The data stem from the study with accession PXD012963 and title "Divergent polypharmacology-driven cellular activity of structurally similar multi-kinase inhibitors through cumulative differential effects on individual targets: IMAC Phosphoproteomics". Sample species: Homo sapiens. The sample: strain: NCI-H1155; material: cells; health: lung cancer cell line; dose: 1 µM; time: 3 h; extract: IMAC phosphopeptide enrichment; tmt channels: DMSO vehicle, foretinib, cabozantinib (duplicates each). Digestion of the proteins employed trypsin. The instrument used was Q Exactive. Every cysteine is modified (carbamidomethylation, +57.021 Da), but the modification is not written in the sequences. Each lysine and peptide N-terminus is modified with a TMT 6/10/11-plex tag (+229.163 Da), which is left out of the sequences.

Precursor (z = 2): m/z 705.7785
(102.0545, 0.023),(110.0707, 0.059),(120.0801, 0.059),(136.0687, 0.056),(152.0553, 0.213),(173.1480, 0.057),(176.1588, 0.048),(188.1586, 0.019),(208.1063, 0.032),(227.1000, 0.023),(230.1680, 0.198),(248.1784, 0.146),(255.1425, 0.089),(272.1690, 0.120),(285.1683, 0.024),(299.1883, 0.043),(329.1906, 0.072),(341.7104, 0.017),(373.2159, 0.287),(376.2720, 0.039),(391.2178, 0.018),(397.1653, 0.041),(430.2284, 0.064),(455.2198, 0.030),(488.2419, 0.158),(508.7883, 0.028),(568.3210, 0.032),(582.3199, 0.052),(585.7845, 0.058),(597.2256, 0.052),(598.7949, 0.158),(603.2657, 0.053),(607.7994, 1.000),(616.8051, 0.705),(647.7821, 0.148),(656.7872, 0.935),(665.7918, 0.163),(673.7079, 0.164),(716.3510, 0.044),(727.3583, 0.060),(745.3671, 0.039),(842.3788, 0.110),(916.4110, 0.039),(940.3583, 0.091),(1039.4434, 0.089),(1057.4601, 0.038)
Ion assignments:
  272.1690 y2 +PR
  373.2159 y3 +T
  488.2419 y4 +D
  603.2657 y5 +D
  716.3510 y6 +I
  397.1653 b1 +S(ph)
  255.1425 y2-NH3
  916.4110 y8-H3PO4
  430.2284 b2-H3PO4
  597.2256 b3-H3PO4
  940.3583 b6-H3PO4
  656.7872 precursor-H3PO4++
  230.1680 cleaved tag
Proposed sequence: S(ph)MS(ph)IDDTPR (very strong)
Molecular formula: C48[13C]4H90N13[15N]O25P2S
Theoretical neutral mass: 1409.5502 Da
From protein: Dedicator of cytokinesis protein 7 (DOCK7, Q96N67)
Position in protein: 180-188
Neutral mass: 1409.542 Da
Stretches of unproven order: M2-S3, P8-R9